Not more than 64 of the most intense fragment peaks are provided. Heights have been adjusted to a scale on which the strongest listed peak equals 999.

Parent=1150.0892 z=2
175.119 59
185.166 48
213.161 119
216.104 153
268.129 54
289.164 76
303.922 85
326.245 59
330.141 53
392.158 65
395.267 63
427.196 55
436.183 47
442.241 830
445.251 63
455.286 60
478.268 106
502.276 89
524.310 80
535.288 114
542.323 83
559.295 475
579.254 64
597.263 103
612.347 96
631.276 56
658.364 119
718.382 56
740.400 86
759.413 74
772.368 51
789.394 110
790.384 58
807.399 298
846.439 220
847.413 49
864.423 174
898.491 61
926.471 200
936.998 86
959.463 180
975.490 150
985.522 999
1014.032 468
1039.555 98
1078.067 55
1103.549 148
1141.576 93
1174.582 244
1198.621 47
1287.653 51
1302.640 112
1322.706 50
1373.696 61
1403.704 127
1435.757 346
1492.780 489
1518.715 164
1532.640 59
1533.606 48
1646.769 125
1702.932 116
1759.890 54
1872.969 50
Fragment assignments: y1 = 175.119 | y4 = 442.241 | y6 = 612.347 | y7 = 740.400 | y9 = 926.471 | y10 = 1039.555 | y13 = 1322.706 | y14 = 1435.757 | y14++ = 718.382 | y15 = 1492.780 | y19 = 1872.969 | y19++ = 936.998 | y20++ = 985.522 | y21++ = 1014.032 | y22++ = 1078.067 | b4 = 330.141 | b5 = 427.196 | b7 = 597.263 | b9 = 807.399 | b10 = 864.423 | b15 = 1373.696 | b7-H2O = 579.254 | b9-H2O = 789.394 | b11-H2O = 959.463 | precursor-NH3++ = 1141.576 | int(GPP(ox)) = 268.129 | int(PP(ox)GPI) = 478.268 | int(PP(ox)GPIG) = 535.288
Putative peptide: GSQGPP(ox)GPIGP(ox)P(ox)GLIGEQGIP(ox)GPR
Probability: 70%
Neutral mass: 2298.164 Da

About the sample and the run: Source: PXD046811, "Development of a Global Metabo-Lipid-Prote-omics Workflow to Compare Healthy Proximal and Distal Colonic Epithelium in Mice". Sample species: Mus musculus. Recorded for this sample: genotype: wild type; health: healthy. Enzyme: trypsin. Spectra were recorded on Q Exactive HF-X using HCD fragmentation.